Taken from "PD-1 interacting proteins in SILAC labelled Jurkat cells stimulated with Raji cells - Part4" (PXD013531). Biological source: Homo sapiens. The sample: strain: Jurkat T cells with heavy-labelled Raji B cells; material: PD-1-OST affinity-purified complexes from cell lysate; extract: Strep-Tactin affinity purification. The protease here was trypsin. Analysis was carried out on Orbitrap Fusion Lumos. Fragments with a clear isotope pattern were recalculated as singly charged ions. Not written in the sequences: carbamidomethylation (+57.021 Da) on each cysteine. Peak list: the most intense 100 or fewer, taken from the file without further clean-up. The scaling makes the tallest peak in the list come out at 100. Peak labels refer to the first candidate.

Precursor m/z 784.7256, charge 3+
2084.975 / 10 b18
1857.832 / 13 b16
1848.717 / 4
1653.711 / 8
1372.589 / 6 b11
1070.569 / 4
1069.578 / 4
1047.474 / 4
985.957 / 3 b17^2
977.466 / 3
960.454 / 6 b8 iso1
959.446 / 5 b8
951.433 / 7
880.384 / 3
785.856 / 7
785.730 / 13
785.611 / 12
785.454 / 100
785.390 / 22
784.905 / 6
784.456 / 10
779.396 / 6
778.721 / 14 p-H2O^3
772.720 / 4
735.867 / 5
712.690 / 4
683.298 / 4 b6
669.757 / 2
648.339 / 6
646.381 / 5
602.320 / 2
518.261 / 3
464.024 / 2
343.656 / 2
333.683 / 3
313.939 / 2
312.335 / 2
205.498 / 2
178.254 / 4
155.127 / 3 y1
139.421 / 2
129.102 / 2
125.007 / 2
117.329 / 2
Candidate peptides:
1. TR(+10.01)EGNDLYHEM(+15.99)IESGVINLK(+8.01): low, 40%
2. other: low, 60%